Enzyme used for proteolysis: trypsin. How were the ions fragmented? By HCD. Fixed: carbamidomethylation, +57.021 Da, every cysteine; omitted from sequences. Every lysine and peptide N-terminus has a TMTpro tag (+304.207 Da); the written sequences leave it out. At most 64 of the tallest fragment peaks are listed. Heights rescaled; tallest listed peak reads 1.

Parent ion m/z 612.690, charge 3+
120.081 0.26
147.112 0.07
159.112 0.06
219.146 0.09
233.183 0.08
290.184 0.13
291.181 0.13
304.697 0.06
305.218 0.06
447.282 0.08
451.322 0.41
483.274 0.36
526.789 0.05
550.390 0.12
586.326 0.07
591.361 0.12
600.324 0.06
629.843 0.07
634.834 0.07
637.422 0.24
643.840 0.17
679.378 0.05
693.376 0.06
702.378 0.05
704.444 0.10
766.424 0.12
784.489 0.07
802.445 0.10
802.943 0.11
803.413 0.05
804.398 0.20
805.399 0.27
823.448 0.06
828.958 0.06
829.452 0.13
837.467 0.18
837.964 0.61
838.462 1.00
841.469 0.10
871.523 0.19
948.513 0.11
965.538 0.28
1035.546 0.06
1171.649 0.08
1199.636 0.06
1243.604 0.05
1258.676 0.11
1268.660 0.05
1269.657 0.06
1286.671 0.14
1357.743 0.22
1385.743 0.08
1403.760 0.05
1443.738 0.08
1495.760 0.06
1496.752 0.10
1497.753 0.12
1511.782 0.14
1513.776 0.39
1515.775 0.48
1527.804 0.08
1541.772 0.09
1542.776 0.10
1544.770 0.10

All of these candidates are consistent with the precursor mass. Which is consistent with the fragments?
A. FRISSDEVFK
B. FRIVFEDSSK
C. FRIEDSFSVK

C

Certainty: 0.99
Annotated peaks: 120.08 = immonium F, 304.70 = b2++, 305.22 = tag ion, 451.32 = y1, 483.27 = b5++, 526.79 = b6++, 550.39 = y2, 591.36 = b2-NH3, 600.32 = b7++, 634.83 = b8-H2O++, 637.42 = y3, 643.84 = b8++, 693.38 = b9++, 704.44 = b3-NH3, 784.49 = y4, 871.52 = y5, 948.51 = b5-NH3, 965.54 = b5, 1035.55 = b6-NH3, 1171.65 = a7, 1199.64 = b7, 1258.68 = a8, 1268.66 = b8-H2O, 1269.66 = b8-NH3, 1286.67 = b8, 1357.74 = a9, 1385.74 = b9